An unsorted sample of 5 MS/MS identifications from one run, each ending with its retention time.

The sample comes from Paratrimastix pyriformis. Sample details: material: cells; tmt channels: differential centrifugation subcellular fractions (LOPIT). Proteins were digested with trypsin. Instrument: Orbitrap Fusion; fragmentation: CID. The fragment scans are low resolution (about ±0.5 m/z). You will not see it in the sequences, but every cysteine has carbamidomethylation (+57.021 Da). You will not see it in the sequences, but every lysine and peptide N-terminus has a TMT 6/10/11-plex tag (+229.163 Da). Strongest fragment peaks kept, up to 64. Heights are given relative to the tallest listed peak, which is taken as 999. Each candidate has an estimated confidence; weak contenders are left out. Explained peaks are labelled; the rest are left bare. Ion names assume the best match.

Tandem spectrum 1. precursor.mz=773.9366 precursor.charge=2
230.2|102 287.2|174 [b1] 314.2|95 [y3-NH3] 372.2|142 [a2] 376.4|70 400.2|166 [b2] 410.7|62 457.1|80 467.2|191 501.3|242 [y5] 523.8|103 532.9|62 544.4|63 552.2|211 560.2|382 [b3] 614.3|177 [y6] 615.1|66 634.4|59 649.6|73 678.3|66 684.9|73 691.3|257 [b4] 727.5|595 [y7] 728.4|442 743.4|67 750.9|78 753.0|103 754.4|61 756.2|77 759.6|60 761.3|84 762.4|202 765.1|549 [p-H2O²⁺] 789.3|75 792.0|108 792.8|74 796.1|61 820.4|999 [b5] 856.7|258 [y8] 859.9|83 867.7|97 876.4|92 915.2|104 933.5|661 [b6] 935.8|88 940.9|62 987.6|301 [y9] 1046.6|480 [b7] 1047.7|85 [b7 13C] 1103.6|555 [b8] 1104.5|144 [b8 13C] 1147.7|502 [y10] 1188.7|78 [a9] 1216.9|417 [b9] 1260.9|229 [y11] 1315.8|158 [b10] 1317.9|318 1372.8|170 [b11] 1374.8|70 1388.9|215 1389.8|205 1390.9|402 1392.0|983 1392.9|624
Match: GLCMELLGLVGR
Conf.: 99%
tR = 144.0 min

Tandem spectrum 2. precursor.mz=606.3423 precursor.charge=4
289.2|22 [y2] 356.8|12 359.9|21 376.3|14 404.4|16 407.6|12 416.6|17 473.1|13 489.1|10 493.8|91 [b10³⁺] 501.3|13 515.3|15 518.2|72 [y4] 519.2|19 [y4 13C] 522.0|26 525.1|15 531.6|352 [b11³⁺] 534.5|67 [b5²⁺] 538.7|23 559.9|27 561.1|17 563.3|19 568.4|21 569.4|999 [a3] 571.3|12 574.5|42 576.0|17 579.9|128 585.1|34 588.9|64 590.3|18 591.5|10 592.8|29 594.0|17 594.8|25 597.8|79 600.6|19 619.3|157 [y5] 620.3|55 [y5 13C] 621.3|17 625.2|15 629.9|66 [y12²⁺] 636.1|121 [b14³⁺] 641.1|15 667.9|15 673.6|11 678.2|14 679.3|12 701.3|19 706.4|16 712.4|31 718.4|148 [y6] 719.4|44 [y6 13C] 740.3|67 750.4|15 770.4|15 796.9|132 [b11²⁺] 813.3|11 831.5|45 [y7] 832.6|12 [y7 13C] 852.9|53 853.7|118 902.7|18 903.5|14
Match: THELKPGGAEILVTNDNR
Conf.: 99%
tR = 72.4 min

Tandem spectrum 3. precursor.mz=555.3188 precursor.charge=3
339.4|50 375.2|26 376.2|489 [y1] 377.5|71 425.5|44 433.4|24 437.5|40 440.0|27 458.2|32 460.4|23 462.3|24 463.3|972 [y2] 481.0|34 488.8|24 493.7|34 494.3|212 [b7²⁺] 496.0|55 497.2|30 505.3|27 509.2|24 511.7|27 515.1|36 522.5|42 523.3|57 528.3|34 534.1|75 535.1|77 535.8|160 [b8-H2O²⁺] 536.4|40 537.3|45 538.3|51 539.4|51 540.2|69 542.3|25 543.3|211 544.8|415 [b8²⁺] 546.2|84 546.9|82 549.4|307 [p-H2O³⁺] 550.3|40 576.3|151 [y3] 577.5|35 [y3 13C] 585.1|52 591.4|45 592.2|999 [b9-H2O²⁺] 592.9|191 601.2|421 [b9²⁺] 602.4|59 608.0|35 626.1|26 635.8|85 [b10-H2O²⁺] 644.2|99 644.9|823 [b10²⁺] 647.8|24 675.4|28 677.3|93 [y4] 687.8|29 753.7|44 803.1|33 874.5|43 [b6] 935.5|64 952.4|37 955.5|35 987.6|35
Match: DNWSAALTISK
Conf.: 99%
tR = 112.9 min

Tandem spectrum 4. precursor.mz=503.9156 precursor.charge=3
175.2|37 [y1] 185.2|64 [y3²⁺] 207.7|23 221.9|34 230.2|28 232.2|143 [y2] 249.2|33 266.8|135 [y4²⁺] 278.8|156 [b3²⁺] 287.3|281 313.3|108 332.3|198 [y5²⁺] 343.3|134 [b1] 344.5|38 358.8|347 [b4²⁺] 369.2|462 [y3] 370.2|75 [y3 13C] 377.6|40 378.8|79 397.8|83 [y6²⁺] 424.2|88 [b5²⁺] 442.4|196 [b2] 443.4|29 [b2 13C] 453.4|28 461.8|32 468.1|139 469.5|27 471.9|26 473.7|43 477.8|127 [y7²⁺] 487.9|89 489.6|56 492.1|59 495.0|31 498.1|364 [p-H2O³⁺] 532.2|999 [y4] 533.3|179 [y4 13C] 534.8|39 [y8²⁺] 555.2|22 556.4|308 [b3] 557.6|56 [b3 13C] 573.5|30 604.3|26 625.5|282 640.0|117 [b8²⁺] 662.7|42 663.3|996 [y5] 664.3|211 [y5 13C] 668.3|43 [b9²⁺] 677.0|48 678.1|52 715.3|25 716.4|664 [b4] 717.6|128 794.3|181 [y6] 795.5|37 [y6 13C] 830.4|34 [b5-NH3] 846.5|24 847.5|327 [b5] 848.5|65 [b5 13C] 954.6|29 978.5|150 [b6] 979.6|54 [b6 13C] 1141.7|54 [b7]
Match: LVNCMMYHGR
Conf.: 99%
tR = 70.5 min

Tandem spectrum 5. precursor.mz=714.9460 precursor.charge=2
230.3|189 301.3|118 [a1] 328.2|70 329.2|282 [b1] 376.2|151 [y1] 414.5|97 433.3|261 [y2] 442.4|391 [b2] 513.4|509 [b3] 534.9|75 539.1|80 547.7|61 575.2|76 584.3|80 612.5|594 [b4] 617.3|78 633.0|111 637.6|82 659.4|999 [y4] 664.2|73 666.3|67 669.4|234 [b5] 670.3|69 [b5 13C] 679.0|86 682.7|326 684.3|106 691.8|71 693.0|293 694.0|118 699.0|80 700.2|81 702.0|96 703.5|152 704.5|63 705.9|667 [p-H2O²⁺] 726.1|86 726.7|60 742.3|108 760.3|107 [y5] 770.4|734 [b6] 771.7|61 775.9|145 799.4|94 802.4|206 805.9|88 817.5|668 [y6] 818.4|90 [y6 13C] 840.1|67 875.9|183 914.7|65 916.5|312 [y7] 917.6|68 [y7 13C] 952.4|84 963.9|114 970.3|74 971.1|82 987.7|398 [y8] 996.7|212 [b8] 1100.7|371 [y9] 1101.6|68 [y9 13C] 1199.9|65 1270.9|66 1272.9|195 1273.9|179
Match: VLAVGTPEGK
Conf.: 99%
tR = 87.9 min